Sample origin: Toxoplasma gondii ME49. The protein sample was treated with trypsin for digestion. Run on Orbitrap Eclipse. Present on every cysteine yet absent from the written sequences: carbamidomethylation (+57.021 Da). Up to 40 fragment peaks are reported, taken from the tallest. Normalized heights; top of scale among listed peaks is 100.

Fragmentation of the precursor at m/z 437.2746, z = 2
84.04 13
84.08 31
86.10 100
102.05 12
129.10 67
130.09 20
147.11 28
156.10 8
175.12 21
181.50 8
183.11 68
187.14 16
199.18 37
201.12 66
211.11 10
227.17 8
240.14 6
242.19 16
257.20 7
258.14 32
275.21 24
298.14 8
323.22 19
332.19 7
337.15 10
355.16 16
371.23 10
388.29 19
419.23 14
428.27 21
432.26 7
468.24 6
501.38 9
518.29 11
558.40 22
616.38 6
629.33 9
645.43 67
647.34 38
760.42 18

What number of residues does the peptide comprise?
The peptide has 8 residues.

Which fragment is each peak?
imm E-H2O 84.04, imm K-NH3 84.08, imm L/I 86.10, a1+ 102.05, y1-H2O+ 129.10, y1-NH3+ 130.09, y1+ 147.11, int LL-CO 199.18, a2+ 201.12, b2-H2O+ 211.11, int LL 227.17, int SGL-H2O 240.14, int LK 242.19, y2-H2O+ 257.20, int SGL 258.14, y2+ 275.21, b3-H2O+ 298.14, y6++ 323.22, b4-H2O+ 355.16, int SGLL 371.23, y3+ 388.29, parent-H2O++ 428.27, b5-H2O+ 468.24, y4+ 501.38, y5+ 558.40, y6+ 645.43

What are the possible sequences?
EVSGLLKK
Reliability: 0.99